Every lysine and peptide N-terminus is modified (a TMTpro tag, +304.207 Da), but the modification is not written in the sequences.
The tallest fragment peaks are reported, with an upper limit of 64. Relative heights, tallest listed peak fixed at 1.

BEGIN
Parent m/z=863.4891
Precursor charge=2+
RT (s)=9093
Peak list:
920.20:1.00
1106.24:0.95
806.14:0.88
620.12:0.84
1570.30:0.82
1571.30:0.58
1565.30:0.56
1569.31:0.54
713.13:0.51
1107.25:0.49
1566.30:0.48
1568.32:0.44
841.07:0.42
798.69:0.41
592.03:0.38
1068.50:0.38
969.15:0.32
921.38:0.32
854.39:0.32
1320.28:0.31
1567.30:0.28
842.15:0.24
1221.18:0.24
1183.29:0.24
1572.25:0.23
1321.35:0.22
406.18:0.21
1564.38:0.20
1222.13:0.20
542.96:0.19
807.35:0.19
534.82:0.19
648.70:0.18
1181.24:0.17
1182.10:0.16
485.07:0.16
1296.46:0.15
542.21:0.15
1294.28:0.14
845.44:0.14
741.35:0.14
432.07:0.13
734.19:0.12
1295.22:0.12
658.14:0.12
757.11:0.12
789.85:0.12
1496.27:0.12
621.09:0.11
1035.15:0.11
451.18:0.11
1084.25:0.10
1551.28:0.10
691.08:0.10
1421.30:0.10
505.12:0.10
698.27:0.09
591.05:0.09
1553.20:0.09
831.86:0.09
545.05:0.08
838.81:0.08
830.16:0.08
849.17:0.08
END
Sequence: TVDADYVLITVGR
Match confidence: very high
Theoretical neutral mass: 1724.9633 Da | Error: +0.2 ppm | Intensity explained: 46% | Backbone bonds with an ion: 9 of 12 | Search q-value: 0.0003 | Measured neutral mass: 1724.964 Da
Annotation:
920.20  y8
1106.24  y10
806.14  b5
620.12  b3
1107.25  y10 iso1
592.03  a3
969.15  b6
921.38  y8 iso1
854.39  parent-H2O^2+
1320.28  y12
1221.18  y11
1321.35  y12 iso1
406.18  b1
1222.13  y11 iso1
1181.24  b8
1294.28  b9
432.07  y4
1295.22  b9 iso1
658.14  y6
757.11  y7
621.09  b3 iso1
1035.15  y9
691.08  b4
505.12  b2
545.05  y5

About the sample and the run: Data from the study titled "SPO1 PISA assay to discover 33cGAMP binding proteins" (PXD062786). Sample: Bacillus phage SPO1. Recorded for this sample: material: phage-infected cell lysate; extract: soluble protein after heat treatment (PISA); multiplexed conditions: buffer control, 3′3′-cGAMP 200 µM, 3′3′-cGG 200 µM; heat gradient 48–58 °C. The peptides result from digestion with trypsin. The measurements used Orbitrap Eclipse as the mass spectrometer and CID for fragmentation. Fragment m/z values are accurate only to about 0.5.